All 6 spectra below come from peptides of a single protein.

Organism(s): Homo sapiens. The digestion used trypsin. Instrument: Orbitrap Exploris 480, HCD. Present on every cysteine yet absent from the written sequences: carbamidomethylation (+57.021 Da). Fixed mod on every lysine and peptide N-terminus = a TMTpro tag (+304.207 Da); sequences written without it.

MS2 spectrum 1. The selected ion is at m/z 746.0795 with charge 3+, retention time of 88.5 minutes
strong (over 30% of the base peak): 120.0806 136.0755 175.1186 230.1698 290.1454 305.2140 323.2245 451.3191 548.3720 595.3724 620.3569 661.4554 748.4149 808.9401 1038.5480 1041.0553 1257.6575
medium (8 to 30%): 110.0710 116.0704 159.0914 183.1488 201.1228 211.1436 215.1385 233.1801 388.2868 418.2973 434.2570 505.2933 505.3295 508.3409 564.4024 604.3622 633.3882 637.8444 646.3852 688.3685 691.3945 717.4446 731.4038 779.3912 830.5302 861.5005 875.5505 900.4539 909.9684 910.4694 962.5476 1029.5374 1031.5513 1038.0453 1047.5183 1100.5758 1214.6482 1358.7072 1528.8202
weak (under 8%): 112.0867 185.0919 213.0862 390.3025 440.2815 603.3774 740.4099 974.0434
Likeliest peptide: LSDAGITPLFLTRQEDR 0.99
Explained peaks: 112.0867 (imm R-NH3) | 120.0806 (imm F) | 175.1186 (y1) | 183.1488 (PL-CO internal) | 211.1436 (PL internal) | 215.1385 (IT internal) | 290.1454 (y2) | 305.2140 (intact tag) | 390.3025 (a1) | 418.2973 (b1) | 505.3295 (b2) | 620.3569 (b3) | 637.8444 (y10++) | 688.3685 (y11++) | 691.3945 (b4) | 740.4099 (precursor-NH3+++) | 748.4149 (b5) | 808.9401 (y14++) | 861.5005 (b6) | 900.4539 (y7-NH3) | 909.9684 (y16++) | 910.4694 (y16++ 13C) | 962.5476 (b7) | 974.0434 (b15++) | 1031.5513 (b16++) | 1047.5183 (y8-NH3) | 1257.6575 (y10-NH3) | 1358.7072 (y11-NH3) | 1528.8202 (y13-NH3)

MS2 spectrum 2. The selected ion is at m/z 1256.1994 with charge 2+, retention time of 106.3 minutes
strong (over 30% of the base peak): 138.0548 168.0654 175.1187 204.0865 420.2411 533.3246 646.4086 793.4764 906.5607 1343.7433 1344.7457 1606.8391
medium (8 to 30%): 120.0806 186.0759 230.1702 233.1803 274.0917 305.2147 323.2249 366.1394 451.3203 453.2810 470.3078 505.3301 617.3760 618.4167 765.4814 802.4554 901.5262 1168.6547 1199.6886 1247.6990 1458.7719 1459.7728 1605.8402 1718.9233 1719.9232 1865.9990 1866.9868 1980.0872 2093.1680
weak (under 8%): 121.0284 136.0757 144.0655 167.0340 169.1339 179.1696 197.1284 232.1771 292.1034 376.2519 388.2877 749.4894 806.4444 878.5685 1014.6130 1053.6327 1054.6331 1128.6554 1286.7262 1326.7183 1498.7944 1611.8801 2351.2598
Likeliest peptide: DILFLFDGSANLVGQFPVVR 0.99
Explained peaks: 120.0806 (imm F) | 169.1339 (PV-CO internal) | 175.1187 (y1) | 197.1284 (PV internal) | 305.2147 (intact tag) | 420.2411 (b1) | 453.2810 (y4-NH3) | 470.3078 (y4) | 505.3301 (a2) | 533.3246 (b2) | 617.3760 (y5) | 618.4167 (a3) | 646.4086 (b3) | 765.4814 (a4) | 793.4764 (b4) | 802.4554 (y7) | 878.5685 (a5) | 901.5262 (y8) | 906.5607 (b5) | 1014.6130 (y9) | 1053.6327 (b6) | 1054.6331 (b6 13C) | 1128.6554 (y10) | 1168.6547 (b7) | 1199.6886 (y11) | 1286.7262 (y12) | 1326.7183 (y13-NH3) | 1343.7433 (y13) | 1344.7457 (y13 13C) | 1458.7719 (y14) | 1459.7728 (y14 13C) | 1605.8402 (y15) | 1606.8391 (y15 13C) | 1718.9233 (y16) | 1719.9232 (y16 13C) | 1865.9990 (y17)

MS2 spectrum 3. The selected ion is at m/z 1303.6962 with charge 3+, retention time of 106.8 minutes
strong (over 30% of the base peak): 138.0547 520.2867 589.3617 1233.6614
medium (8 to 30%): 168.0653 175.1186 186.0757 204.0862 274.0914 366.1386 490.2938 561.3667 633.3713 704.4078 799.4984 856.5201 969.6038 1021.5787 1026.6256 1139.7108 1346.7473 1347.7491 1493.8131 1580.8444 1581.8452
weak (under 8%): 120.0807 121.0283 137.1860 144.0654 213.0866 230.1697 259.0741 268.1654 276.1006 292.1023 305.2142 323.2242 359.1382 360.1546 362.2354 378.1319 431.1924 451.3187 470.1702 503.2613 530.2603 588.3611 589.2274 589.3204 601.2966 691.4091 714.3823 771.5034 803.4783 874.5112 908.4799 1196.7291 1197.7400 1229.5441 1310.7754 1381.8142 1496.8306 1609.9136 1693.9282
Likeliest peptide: GGAVPIGIGIGNADITEM(ox)QTISFIPDFAVAIPTFR 0.99
Explained peaks: 120.0807 (imm F) | 175.1186 (y1) | 213.0866 (PD internal) | 268.1654 (AVP internal) | 276.1006 (M(ox)Q internal) | 305.2142 (intact tag) | 360.1546 (PDF internal) | 362.2354 (b1) | 378.1319 (TEM(ox) internal) | 431.1924 (PDFA internal) | 490.2938 (b3) | 503.2613 (y4-NH3) | 520.2867 (y4) | 530.2603 (PDFAV internal) | 561.3667 (a4) | 589.3617 (b4) | 601.2966 (PDFAVA internal) | 633.3713 (y5) | 704.4078 (y6) | 771.5034 (a6) | 799.4984 (b6) | 803.4783 (y7) | 856.5201 (b7) | 874.5112 (y8) | 969.6038 (b8) | 1021.5787 (y9) | 1026.6256 (b9) | 1139.7108 (b10) | 1196.7291 (b11) | 1197.7400 (b11 13C) | 1233.6614 (y11) | 1310.7754 (b12) | 1346.7473 (y12) | 1347.7491 (y12 13C) | 1381.8142 (b13) | 1493.8131 (y13) | 1496.8306 (b14) | 1580.8444 (y14) | 1581.8452 (y14 13C) | 1609.9136 (b15) | 1693.9282 (y15)

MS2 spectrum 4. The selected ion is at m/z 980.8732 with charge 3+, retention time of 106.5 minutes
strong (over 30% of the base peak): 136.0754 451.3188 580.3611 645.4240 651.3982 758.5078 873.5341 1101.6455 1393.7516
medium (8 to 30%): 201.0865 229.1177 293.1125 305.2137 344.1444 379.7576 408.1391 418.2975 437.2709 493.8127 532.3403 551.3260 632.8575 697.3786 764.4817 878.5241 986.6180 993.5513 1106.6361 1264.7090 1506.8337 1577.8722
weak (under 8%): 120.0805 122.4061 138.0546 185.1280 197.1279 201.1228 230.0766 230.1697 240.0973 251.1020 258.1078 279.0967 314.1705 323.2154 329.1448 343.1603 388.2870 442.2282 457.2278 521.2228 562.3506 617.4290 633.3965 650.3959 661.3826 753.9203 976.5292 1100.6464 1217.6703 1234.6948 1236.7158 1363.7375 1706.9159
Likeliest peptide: LNLLDLDYELAEQLDNIAEK 0.99
Explained peaks: 136.0754 (imm Y) | 185.1280 (LA internal) | 201.0865 (AE internal) | 201.1228 (LD-CO internal) | 229.1177 (LD internal) | 230.0766 (DN internal) | 240.0973 (EQ-H2O internal) | 251.1020 (DY-CO internal) | 258.1078 (EQ internal) | 279.0967 (DY internal) | 293.1125 (YE internal) | 305.2137 (intact tag) | 314.1705 (ELA internal) | 329.1448 (AEQ internal) | 343.1603 (LDN internal) | 344.1444 (DLD internal) | 408.1391 (DYE internal) | 418.2975 (b1) | 442.2282 (LAEQ internal) | 451.3188 (y1) | 457.2278 (LDLD internal) | 521.2228 (LDYE internal) | 532.3403 (b2) | 562.3506 (y2-H2O) | 580.3611 (y2) | 617.4290 (a3) | 645.4240 (b3) | 651.3982 (y3) | 758.5078 (b4) | 764.4817 (y4) | 873.5341 (b5) | 878.5241 (y5) | 976.5292 (y6-NH3) | 986.6180 (b6) | 993.5513 (y6) | 1101.6455 (b7) | 1106.6361 (y7) | 1217.6703 (y8-NH3) | 1234.6948 (y8) | 1236.7158 (a8) | 1264.7090 (b8) | 1363.7375 (y9) | 1393.7516 (b9) | 1506.8337 (b10) | 1577.8722 (b11) | 1706.9159 (b12)

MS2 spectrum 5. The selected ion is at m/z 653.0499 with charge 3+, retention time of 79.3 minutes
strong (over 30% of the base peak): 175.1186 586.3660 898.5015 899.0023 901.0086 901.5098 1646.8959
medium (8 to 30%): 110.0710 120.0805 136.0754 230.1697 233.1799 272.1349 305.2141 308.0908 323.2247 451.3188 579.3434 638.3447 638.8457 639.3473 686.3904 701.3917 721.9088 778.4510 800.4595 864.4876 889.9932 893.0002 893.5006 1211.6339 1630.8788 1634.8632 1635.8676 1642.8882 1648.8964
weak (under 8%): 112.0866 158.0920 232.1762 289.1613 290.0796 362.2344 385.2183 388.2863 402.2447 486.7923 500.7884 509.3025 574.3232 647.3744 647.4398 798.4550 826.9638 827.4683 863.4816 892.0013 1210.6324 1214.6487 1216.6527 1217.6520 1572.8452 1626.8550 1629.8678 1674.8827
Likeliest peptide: GFESKVDAILNR 0.99
Explained peaks: 112.0866 (imm R-NH3) | 120.0805 (imm F) | 158.0920 (y1-NH3) | 175.1186 (y1) | 272.1349 (y2-NH3) | 289.1613 (y2) | 305.2141 (intact tag) | 362.2344 (b1) | 385.2183 (y3-NH3) | 402.2447 (y3) | 509.3025 (b2) | 579.3434 (b5++) | 586.3660 (y5) | 638.3447 (b3) | 647.3744 (precursor-NH3+++) | 686.3904 (b7++) | 701.3917 (y6) | 721.9088 (b8++) | 778.4510 (b9++) | 798.4550 (y11++) | 800.4595 (y7)

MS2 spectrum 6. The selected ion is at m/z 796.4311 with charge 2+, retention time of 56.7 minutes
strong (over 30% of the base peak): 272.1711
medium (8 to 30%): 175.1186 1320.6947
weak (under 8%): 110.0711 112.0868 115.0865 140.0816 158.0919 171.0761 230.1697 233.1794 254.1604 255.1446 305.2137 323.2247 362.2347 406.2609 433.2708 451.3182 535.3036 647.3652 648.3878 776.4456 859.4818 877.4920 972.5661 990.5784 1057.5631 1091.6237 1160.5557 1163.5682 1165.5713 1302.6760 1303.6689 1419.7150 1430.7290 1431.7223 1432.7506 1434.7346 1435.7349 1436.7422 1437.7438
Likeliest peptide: TELQTITNDPR 0.99
Explained peaks: 112.0868 (imm R-NH3) | 158.0919 (y1-NH3) | 175.1186 (y1) | 254.1604 (y2-H2O) | 255.1446 (y2-NH3) | 272.1711 (y2) | 305.2137 (intact tag) | 406.2609 (b1) | 535.3036 (b2) | 648.3878 (b3) | 776.4456 (b4) | 859.4818 (b5-H2O) | 877.4920 (b5) | 972.5661 (b6-H2O) | 990.5784 (b6) | 1057.5631 (y9) | 1091.6237 (b7) | 1302.6760 (b9-H2O) | 1303.6689 (b9-NH3) | 1320.6947 (b9)

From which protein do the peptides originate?
Collagen alpha-3(VI) chain (COL6A3, P12111).